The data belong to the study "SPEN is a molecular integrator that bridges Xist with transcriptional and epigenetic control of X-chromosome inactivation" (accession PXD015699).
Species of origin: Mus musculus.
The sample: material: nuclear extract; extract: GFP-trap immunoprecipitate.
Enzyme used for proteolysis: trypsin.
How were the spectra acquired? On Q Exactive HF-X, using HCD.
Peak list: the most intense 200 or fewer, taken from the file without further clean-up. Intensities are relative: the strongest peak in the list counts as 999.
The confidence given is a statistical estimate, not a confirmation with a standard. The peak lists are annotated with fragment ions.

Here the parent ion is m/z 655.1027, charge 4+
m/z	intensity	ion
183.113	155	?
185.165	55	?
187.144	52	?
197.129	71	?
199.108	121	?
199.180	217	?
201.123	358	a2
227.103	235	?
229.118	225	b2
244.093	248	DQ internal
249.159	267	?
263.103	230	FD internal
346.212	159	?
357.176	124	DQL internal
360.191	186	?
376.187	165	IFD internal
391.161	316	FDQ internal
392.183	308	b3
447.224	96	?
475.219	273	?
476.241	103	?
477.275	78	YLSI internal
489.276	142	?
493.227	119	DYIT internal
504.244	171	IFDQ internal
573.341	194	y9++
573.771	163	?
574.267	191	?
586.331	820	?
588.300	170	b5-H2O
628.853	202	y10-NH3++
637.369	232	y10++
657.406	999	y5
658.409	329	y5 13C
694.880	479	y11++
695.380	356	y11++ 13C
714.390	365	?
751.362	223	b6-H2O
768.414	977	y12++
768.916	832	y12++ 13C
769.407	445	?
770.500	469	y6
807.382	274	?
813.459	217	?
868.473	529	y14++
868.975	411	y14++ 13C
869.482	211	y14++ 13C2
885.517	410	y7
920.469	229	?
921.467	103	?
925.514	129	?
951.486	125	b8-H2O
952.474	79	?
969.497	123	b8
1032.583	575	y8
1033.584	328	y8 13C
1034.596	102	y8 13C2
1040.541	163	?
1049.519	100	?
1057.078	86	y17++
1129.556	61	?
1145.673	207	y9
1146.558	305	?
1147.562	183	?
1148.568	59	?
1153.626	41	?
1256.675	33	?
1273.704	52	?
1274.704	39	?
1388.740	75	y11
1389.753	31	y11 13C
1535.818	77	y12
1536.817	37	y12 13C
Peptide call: LDYITYLSIFDQLFDIPKERK (secure)
Modified residues: none
Calculated monoisotopic mass: 2616.3839 Da
Mass error: -0.9 ppm
Share of listed intensity explained: 64%
Bond coverage: 13 of 20
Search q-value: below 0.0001
From protein: Splicing factor 3A subunit 3 (Sf3a3, Q9D554)
Protein's organism: Mus musculus